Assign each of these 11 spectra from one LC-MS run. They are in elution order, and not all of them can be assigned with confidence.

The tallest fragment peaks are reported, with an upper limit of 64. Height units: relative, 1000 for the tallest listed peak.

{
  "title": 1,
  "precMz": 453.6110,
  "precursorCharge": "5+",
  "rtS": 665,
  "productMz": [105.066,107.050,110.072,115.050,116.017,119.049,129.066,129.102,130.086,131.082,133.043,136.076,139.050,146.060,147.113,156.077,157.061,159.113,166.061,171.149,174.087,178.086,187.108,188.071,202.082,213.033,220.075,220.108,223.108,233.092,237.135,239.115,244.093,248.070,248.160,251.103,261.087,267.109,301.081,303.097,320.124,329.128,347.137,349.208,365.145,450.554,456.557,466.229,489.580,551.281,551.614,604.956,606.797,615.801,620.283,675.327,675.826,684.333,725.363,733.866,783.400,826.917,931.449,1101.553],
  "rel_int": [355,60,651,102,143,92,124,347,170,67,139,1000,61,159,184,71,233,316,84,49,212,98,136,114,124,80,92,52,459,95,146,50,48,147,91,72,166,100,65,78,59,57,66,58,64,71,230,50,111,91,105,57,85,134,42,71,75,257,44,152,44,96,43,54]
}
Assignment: NSYSC[Carbamidomethyl]SVVHEGLH[Carbamidomethyl]NHHTTK
Conf.: 25%
Lower-ranked matches: NSYSC[Carbamidomethyl]SVVHEGLHNH[Carbamidomethyl]HTTK (confidence 25%); NSYSC[Carbamidomethyl]SVVHEGLHNHH[Carbamidomethyl]TTK (confidence 25%)
These differ only in where the modification sits.
Annotated peaks, assuming the first: immonium H (110.072); y1-18 (129.102); y1-17 (130.086); immonium C(cam) (133.043); immonium Y (136.076); y1 (147.113); int(SV-28) (159.113); a2 (174.087); int(SV) (187.108); b2 (202.082); int(SC[Carbamidomethyl]-28) (220.075); int(SY-28) (223.108); int(SY-18) (233.092); int(VH) (237.135); int(HT) (239.115); int(SC[Carbamidomethyl]) (248.070); y2 (248.160); int(SY) (251.103); int(HE) (267.109); b3-18 (347.137); y3 (349.208); b3 (365.145); y11^3+ (456.557); y7^2+ (466.229); y12^3+ (489.580); y9^2+ (551.281); y14^3+ (551.614); y15^3+ (604.956); y10-18^2+ (606.797); y10^2+ (615.801); y11-18^2+ (675.327); y11-18^2+ isotope (675.826); y11^2+ (684.333); y12^2+ (733.866); y13^2+ (783.400); y14^2+ (826.917); y7 (931.449); y9 (1101.553)

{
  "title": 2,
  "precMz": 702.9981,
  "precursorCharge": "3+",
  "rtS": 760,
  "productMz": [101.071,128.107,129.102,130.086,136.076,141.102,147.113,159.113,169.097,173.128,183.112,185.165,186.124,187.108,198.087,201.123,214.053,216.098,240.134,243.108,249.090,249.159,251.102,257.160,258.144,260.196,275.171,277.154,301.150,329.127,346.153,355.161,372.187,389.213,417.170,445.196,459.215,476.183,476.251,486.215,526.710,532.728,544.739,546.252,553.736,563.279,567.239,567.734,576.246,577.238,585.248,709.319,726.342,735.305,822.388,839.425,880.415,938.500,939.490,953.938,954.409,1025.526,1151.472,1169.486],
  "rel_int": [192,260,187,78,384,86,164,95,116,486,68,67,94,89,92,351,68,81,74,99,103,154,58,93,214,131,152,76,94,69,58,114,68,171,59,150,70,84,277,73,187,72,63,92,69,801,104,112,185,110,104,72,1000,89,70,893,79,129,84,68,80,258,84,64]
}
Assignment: VTM[Oxidation]SC[Carbamidomethyl]K[Carbamidomethyl]SSQSVLYSSNQK
Conf.: 70%
Annotated peaks: immonium Q (101.071); y1-18 (129.102); y1-17 (130.086); immonium Y (136.076); y1 (147.113); int(SV-28) (159.113); int(SV-18) (169.097); a2 (173.128); b2-18 (183.112); int(SV) (187.108); int(SQ-18) (198.087); b2 (201.123); int(SQ) (216.098); int(NQ) (243.108); int(TM[Oxidation]) (249.090); int(LY-28) (249.159); int(YS) (251.102); y2-18 (257.160); y2-17 (258.144); y2 (275.171); int(LY) (277.154); int(C[Carbamidomethyl]K[Carbamidomethyl]) (346.153); y6-17^2+ (355.161); y3-17 (372.187); y3 (389.213); int(SSNQ) (417.170); y4-17 (459.215); y4 (476.251); b9-18^2+ (532.728); y5-17 (546.252); y5 (563.279); b10-18^2+ (576.246); b10^2+ (585.248); y6-17 (709.319); y6 (726.342); y7-17 (822.388); y7 (839.425); y15^2+ (880.415); y8 (938.500); y16^2+ (953.938); b8 (954.409); y9 (1025.526); b10-18 (1151.472); b10 (1169.486)

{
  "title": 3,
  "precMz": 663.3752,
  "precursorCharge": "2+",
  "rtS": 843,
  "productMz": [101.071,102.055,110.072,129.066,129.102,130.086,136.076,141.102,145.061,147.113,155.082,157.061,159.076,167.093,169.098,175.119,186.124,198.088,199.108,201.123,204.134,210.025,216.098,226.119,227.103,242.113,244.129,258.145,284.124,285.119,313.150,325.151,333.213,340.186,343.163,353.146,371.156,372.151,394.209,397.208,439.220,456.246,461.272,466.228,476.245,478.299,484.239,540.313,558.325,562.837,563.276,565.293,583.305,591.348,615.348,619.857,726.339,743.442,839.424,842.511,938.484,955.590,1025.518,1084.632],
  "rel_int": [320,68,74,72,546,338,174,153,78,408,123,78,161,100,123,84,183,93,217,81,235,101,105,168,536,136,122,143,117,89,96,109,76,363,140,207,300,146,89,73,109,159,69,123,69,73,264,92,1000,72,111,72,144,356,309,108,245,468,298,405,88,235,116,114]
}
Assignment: SGPELVK[Carbamidomethyl]PGASVK
Conf.: 75%
Annotated peaks: int(GA-28) (101.071); immonium E (102.055); int(GA) (129.066); y1-18 (129.102); y1-17 (130.086); b2 (145.061); y1 (147.113); int(GP) (155.082); int(AS) (159.076); int(GAS-18) (198.088); int(PE-28) (199.108); int(GAS) (216.098); int(PGA) (226.119); int(PE) (227.103); b3 (242.113); int(ASV) (258.145); int(GPE) (284.124); int(PGAS) (313.150); y3 (333.213); int(PEL) (340.186); a4 (343.163); b4-18 (353.146); b4 (371.156); int(GPEL) (397.208); a5 (456.246); y5 (461.272); b5-18 (466.228); y9^2+ (478.299); b5 (484.239); y6-18 (540.313); y6 (558.325); b6-18 (565.293); b6 (583.305); y11^2+ (591.348); y12^2+ (619.857); y7 (743.442); y8 (842.511); y9 (955.590); y10 (1084.632)

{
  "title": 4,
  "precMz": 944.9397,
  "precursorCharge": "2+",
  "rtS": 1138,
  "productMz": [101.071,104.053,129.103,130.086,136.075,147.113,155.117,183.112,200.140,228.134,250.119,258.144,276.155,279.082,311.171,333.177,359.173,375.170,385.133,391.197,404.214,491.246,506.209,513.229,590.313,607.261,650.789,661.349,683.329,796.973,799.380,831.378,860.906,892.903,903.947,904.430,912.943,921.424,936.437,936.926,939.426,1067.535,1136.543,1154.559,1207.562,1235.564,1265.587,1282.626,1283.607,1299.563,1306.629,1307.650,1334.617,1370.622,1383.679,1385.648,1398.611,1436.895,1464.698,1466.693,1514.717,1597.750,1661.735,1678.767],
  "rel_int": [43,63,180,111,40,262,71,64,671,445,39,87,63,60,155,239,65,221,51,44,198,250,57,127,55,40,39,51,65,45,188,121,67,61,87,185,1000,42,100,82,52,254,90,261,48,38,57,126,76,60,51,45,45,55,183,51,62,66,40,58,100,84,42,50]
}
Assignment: not identified

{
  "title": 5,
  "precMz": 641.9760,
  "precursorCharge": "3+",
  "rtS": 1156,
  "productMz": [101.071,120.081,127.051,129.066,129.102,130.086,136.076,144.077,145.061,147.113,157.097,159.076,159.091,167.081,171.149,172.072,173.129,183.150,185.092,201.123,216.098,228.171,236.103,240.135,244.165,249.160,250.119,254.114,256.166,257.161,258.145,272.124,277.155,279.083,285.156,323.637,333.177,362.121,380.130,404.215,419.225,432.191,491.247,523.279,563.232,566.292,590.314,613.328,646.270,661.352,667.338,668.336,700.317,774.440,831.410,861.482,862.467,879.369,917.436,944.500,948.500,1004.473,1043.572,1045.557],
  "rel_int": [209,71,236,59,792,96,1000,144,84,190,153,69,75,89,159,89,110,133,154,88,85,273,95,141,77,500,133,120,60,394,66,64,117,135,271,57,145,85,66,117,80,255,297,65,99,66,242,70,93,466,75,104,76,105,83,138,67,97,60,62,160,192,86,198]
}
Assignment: [Carbamidomethyl]-NIM[Oxidation]MTQSPSSLAVSAGEK
Conf.: 85%
Calculated mass: 1922.9078 Da
Annotated peaks: immonium Q (101.071); y1-18 (129.102); y1-17 (130.086); a1 (144.077); y1 (147.113); b1 (172.072); int(SAG) (216.098); int(SPS-18) (254.114); a2 (257.161); y2-18 (258.145); int(SPS) (272.124); b2 (285.156); y3 (333.177); int(M[Oxidation]MT-18) (362.121); int(M[Oxidation]MT) (380.130); y4 (404.215); b3 (432.191); y5 (491.247); y11^2+ (523.279); b4 (563.232); y6 (590.314); b5-18 (646.270); y7 (661.352); y8 (774.440); b7 (879.369); y10 (948.500); y11 (1045.557)

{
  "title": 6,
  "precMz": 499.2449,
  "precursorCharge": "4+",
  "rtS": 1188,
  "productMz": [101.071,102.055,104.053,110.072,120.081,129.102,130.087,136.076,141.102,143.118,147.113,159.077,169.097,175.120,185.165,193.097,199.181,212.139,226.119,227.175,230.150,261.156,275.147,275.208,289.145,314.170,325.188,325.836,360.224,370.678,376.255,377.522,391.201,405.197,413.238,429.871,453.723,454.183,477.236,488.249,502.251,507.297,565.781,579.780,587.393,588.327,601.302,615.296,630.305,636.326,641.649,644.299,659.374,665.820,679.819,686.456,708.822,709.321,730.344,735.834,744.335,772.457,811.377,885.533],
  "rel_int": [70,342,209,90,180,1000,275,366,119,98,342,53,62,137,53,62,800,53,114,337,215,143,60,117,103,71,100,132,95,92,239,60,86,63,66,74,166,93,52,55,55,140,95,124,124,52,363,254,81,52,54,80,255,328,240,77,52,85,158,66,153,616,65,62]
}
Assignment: APQVYVLPPPEEEMTKK, carrying a calcium ion in place of two protons (+37.947 Da) at an undetermined site
Conf.: 40%
Annotated peaks: immonium Q (101.071); immonium E (102.055); immonium M (104.053); y1-18 (129.102); y1-17 (130.087); immonium Y (136.076); a2 (141.102); y1 (147.113); b2 (169.097); y2 (275.208); y3 (376.255); y4 (507.297); y16^3+ (641.649)

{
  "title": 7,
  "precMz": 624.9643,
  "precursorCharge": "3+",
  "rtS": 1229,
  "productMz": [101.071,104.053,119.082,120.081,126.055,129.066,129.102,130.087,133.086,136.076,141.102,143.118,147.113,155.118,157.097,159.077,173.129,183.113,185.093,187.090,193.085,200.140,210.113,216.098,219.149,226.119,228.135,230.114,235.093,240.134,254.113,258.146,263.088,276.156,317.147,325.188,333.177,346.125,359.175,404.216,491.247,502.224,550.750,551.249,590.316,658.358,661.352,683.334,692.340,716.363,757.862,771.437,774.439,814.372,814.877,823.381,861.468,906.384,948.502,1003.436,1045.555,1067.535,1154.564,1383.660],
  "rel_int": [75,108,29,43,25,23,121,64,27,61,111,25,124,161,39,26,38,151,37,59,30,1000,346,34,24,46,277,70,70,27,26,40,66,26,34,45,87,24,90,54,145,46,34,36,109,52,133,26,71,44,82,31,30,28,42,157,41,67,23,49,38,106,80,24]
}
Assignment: no peptide assigned

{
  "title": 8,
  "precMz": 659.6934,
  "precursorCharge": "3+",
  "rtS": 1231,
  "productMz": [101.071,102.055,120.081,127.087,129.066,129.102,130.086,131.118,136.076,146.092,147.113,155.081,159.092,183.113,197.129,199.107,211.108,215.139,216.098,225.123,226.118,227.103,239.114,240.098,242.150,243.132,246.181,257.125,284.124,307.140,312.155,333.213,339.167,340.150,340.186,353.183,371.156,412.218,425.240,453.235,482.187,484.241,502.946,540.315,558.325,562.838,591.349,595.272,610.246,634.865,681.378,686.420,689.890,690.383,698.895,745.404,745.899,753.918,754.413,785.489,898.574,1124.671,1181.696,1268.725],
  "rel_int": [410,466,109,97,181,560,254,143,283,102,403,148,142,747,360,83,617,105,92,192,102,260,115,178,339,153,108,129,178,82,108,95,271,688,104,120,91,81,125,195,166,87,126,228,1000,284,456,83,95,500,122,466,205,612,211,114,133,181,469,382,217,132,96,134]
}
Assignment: EVQLQ[Ammonia-loss]QSGPELVKPGASVK
Conf.: 35%
Lower-ranked matches: EVQLQQ[Ammonia-loss]SGPELVKPGASVK (confidence 35%)
These differ only in where the modification sits.
Annotated peaks, assuming the first: immonium Q (101.071); a1 (102.055); int(GP-28) (127.087); int(GA) (129.066); y1-18 (129.102); y1-17 (130.086); y1 (147.113); int(GP) (155.081); int(LQ[Ammonia-loss]-28) (197.129); int(PE-28) (199.107); b2-18 (211.108); int(EL-28) (215.139); int(QS) (216.098); int(LQ[Ammonia-loss]) (225.123); int(PGA) (226.118); int(PE) (227.103); int(Q[Ammonia-loss]Q) (240.098); int(QL) (242.150); int(EL) (243.132); y2 (246.181); int(GPE) (284.124); y3 (333.213); b3-18 (339.167); b3-17 (340.150); int(PEL) (340.186); int(QLQ[Ammonia-loss]) (353.183); int(SGPE) (371.156); int(PGASV) (412.218); b4-17 (453.235); y6-18 (540.315); y6 (558.325); y11^2+ (562.838); y12^2+ (591.349); y13^2+ (634.865); y7 (686.420); y14-18^2+ (689.890); y14-17^2+ (690.383); y14^2+ (698.895); y15-18^2+ (745.404); y15-17^2+ (745.899); y15^2+ (754.413); y8 (785.489); y9 (898.574); y11 (1124.671); y12 (1181.696); y13 (1268.725)

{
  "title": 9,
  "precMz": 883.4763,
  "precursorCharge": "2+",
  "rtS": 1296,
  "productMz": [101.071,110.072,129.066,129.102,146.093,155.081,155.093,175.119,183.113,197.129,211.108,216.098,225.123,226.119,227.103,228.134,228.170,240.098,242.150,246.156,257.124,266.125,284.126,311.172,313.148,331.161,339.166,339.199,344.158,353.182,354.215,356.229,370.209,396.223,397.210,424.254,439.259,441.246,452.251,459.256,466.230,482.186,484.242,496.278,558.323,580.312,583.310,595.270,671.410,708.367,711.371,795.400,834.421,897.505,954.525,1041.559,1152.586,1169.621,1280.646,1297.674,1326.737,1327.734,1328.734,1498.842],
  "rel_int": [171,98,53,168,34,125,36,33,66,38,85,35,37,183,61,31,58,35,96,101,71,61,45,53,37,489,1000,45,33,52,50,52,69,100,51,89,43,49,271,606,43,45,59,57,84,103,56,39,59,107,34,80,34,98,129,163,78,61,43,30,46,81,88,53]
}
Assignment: QVQLQQSGPELVKPGAS
Conf.: 99%
Calculated mass: 1764.9370 Da
Annotated peaks: a1 (101.071); int(GA) (129.066); int(GP) (155.081); b2-17 (211.108); y3-18 (216.098); int(PGA) (226.119); int(PE) (227.103); b2 (228.134); int(VK) (228.170); int(QL) (242.150); int(QQ) (257.124); int(GPE) (284.126); y4-18 (313.148); y4 (331.161); b3-17 (339.166); int(QQS) (344.158); int(KPGA) (354.215); int(QLQ) (370.209); int(GPEL) (397.210); int(PELV) (439.259); y5-18 (441.246); b4-17 (452.251); y5 (459.256); y6 (558.323); b5-17 (580.312); y7 (671.410); b6-17 (708.367); b7-17 (795.400); y9 (897.505); y10 (954.525); y11 (1041.559); y12-17 (1152.586); y12 (1169.621); y13-17 (1280.646); y13 (1297.674)

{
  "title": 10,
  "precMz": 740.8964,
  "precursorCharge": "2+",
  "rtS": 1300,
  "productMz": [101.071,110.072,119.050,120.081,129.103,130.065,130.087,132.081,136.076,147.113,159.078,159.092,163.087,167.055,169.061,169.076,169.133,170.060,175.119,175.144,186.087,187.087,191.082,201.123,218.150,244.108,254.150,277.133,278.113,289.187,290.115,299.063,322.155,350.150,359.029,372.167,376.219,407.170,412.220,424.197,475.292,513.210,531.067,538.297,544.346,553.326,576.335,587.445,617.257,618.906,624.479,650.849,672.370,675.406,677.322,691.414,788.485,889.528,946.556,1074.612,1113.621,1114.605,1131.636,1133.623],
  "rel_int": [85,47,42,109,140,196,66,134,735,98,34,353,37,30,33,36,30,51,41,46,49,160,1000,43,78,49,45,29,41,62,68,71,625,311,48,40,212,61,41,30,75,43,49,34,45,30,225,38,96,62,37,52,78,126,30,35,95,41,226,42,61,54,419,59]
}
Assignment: YWGQGTLVTVSAAK
Conf.: 99%
Calculated mass: 1479.7722 Da
Annotated peaks: immonium Q (101.071); y1-18 (129.103); y1-17 (130.087); immonium Y (136.076); y1 (147.113); int(GT) (159.078); immonium W (159.092); int(GQ) (186.087); y2-17 (201.123); y2 (218.150); int(WG) (244.108); y3 (289.187); a2 (322.155); b2 (350.150); int(WGQ) (372.167); y4 (376.219); b3 (407.170); y5 (475.292); y6 (576.335); y13-17^2+ (650.849); y7 (675.406); y8 (788.485); y9 (889.528); y10 (946.556); y11 (1074.612); y12-18 (1113.621); y12-17 (1114.605); y12 (1131.636)

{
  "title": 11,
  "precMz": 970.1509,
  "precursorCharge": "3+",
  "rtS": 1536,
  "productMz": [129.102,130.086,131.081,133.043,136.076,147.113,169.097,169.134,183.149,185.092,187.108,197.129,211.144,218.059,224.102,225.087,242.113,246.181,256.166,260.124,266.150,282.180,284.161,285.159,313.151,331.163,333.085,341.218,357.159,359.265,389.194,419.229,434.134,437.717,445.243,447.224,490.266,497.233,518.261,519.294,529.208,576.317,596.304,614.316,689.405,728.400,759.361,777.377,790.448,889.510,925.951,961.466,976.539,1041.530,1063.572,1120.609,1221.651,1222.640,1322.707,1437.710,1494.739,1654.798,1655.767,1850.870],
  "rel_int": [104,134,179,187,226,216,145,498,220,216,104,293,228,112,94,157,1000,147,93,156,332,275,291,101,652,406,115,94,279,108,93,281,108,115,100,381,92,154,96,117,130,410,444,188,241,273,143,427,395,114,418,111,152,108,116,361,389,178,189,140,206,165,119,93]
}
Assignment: [Carbamidomethyl]-TTAPSVYPLAPVC[Carbamidomethyl]GDTTGSSVTLGC[Carbamidomethyl]LVK
Conf.: 75%
Annotated peaks: y1-18 (129.102); y1-17 (130.086); a1 (131.081); immonium C(cam) (133.043); immonium Y (136.076); y1 (147.113); int(AP) (169.097); int(PV-28) (169.134); int(PL-28) (183.149); int(PS) (185.092); int(SV) (187.108); int(PV) (197.129); int(PL) (211.144); int(C[Carbamidomethyl]G) (218.059); b2-18 (242.113); y2 (246.181); b2 (260.124); int(PSV-18) (266.150); int(PLA) (282.180); int(PSV) (284.161); b3-18 (313.151); b3 (331.163); int(C[Carbamidomethyl]GD) (333.085); int(PVC[Carbamidomethyl]) (357.159); y3 (359.265); int(C[Carbamidomethyl]GDT) (434.134); int(YPLA) (445.243); int(PSVY) (447.224); b5-18 (497.233); y4 (519.294); int(PVC[Carbamidomethyl]GD) (529.208); y5 (576.317); b6-18 (596.304); b6 (614.316); y6 (689.405); b7-18 (759.361); b7 (777.377); y7 (790.448); y8 (889.510); y18^2+ (925.951); y19^2+ (961.466); y9 (976.539); y10 (1063.572); y11 (1120.609); y12 (1221.651); y13 (1322.707); y14 (1437.710); y15 (1494.739); y16 (1654.798); y18 (1850.870)

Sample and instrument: The peptides result from digestion with trypsin. The fragmentation method was HCD, and the measurements were made on Q Exactive HF.